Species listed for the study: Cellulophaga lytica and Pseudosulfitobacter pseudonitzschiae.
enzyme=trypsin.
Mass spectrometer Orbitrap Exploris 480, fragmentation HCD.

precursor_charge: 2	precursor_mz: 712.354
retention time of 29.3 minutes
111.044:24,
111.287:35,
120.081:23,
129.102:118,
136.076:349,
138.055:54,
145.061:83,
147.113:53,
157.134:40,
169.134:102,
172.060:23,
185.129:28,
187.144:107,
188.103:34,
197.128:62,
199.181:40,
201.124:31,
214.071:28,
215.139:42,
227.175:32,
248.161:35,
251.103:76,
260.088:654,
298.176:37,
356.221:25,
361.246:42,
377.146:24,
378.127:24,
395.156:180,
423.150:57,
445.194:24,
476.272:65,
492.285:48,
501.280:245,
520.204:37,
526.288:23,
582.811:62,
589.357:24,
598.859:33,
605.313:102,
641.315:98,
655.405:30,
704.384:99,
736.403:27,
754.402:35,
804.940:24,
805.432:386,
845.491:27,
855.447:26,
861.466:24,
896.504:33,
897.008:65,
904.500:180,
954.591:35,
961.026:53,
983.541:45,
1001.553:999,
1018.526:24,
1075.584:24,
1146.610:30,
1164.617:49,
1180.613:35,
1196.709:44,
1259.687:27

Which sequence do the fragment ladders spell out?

Taking the precursor at m/z 712.354 with its charge of 2+, we get a neutral mass of 1422.693 Da.

Series: y; read from: C-terminus; start: water plus a proton (19.018):
y1 147.113: +128.095 = K
y2 248.161: +101.048 = T
y3 361.246: +113.085 = L/I
y4 476.272: +115.026 = D
y5 605.313: +129.041 = E
y6 704.384: +99.071 = V
y7 805.432: +101.048 = T
y8 904.500: +99.068 = V
y9 1001.553: +97.053 = P
y10 1164.617: +163.064 = Y
From: last y ion; to: whole peptide (MH+); difference: 259.08 = a gap consistent with M + Q

b-ion series, N-terminus onward, starting at 1.007 (a proton):
b2 145.061: +144.054 = a gap consistent with G + S
b3 260.088: +115.027 = D
b4 423.150: +163.062 = Y
b5 520.204: +97.054 = P

Partial sequence: [gap 144.054]DYPVTVEDLTK. Mass does not tell L from I, so L stands for either.

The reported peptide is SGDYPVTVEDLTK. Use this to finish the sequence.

SG weighs 144.053, for the gap of 144.054.
The peptide's calculated mass is 1422.688 Da.

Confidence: 99%
Peak identities: 1001.553 (y(9)); 260.088 (b(3)); 805.432 (y(7)); 136.076 (imm(Y)); 501.280 (y(9)(2+)); 395.156 (a(4)); 904.500 (y(8)); 129.102 (y(1)-H2O); 187.144 (LT-CO internal); 605.313 (y(5)); 169.134 (PV-CO internal); 704.384 (y(6)); 641.315 (PVTVED internal); 145.061 (b(2)); 476.272 (y(4)); 197.128 (PV internal); 582.811 (y(10)(2+)); 423.150 (b(4)); 147.113 (y(1)); 1164.617 (y(10)); 983.541 (y(9)-H2O); 215.139 (LT internal); 361.246 (y(3)); 298.176 (PVT internal); 520.204 (b(5)); 248.161 (y(2)); 201.124 (VT internal); 1146.610 (y(10)-H2O); 445.194 (TVED internal); 526.288 (PVTVE internal)